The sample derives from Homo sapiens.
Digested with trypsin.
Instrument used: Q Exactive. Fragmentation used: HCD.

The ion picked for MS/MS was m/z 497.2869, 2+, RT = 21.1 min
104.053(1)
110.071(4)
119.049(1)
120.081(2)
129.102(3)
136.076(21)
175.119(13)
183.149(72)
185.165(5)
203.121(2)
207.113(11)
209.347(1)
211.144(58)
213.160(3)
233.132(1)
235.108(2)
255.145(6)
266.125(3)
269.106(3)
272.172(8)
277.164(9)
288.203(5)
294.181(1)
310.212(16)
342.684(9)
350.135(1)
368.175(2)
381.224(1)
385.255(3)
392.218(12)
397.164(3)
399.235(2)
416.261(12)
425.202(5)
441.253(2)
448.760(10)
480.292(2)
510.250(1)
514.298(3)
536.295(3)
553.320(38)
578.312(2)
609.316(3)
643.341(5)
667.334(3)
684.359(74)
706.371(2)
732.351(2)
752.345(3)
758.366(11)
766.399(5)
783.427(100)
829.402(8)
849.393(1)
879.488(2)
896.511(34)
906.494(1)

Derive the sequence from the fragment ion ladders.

Precursor record: m/z 497.2869 | charge 2+ | neutral mass 992.559 Da.

y series, read from the C-terminus, starting from water plus a proton (19.018):
y1 175.119: +156.101 = R
y2 288.203: +113.084 = L/I
y3 416.261: +128.058 = Q
y4 553.320: +137.059 = H
y5 684.359: +131.039 = M
y6 783.427: +99.068 = V
y7 896.511: +113.084 = L/I
From the end of the y ladder to the whole peptide (MH+): 97.06 = P

b ladder (N-terminus first), start = proton (1.007):
b2 211.144: +210.137 = a gap that could be L/I + P
b3 310.212: +99.068 = V
b4 441.253: +131.041 = M
b5 578.312: +137.059 = H
b6 706.371: +128.059 = Q
Step from the final b ion to the whole peptide (MH+ - H2O): 269.18 = a gap that could be L/I + R

The peptide assignment is PLVMHQLR, for which the calculated mass is 992.559 Da. These steps cannot tell L from I.

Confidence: 99%
Labelled peaks:
| m/z | ion |
|---|---|
| 175.119 | y1 |
| 288.203 | y2 |
| 416.261 | y3 |
| 553.320 | y4 |
| 277.164 | y4++ |
| 684.359 | y5 |
| 342.684 | y5++ |
| 783.427 | y6 |
| 392.218 | y6++ |
| 896.511 | y7 |
| 448.760 | y7++ |
| 211.144 | b2 |
| 310.212 | b3 |
| 441.253 | b4 |
| 578.312 | b5 |
| 706.371 | b6 |
| 399.235 | y3-NH3 |
| 536.295 | y4-NH3 |
| 667.334 | y5-NH3 |
| 766.399 | y6-NH3 |
| 879.488 | y7-NH3 |
| 183.149 | a2 |
| 185.165 | int. LV-CO |
| 213.160 | int. LV |
| 266.125 | int. HQ |
| 269.106 | int. MH |
| 368.175 | int. VMH |
| 397.164 | int. MHQ |
| 510.250 | int. MHQL |
| 104.053 | M immonium |
| 110.071 | H immonium |